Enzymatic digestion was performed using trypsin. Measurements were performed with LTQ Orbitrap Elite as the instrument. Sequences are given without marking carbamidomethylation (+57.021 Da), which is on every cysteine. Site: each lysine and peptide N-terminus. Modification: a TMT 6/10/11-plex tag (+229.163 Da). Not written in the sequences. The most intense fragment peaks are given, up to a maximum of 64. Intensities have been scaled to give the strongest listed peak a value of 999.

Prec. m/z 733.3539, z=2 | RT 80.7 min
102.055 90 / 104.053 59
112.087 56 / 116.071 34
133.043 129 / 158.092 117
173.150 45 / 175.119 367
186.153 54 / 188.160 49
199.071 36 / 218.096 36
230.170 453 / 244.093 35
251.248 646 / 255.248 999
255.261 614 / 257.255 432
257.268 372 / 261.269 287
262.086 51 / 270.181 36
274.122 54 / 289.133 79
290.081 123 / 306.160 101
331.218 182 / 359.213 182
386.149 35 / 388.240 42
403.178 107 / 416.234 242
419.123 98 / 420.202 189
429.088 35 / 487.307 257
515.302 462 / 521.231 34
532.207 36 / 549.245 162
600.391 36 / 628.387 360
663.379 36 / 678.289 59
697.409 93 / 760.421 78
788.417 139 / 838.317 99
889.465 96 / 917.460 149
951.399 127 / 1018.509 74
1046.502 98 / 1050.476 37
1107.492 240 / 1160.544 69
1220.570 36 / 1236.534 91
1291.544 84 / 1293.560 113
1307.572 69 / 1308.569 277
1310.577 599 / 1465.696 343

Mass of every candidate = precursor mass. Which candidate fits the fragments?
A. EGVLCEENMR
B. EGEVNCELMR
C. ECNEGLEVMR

Answer: A

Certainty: firm, 99%
Assignments: immonium E = 102.055; immonium M = 104.053; immonium R-NH3 = 112.087; immonium C(cam) = 133.043; y_1-NH3 = 158.092; y_1 = 175.119; tag ion = 230.170; GVL internal = 270.181; y_2-NH3 = 289.133; y_2 = 306.160; a_1 = 331.218; b_1 = 359.213; a_2 = 388.240; y_3-NH3 = 403.178; b_2 = 416.234; CEE internal = 419.123; y_3 = 420.202; a_3 = 487.307; b_3 = 515.302; LCEE internal = 532.207; y_4 = 549.245; a_4 = 600.391; b_4 = 628.387; y_5 = 678.289; a_5 = 760.421; b_5 = 788.417; y_6 = 838.317; a_6 = 889.465; b_6 = 917.460; y_7 = 951.399; a_7 = 1018.509; b_7 = 1046.502; y_8 = 1050.476; y_9 = 1107.492; b_8 = 1160.544; p = 1465.696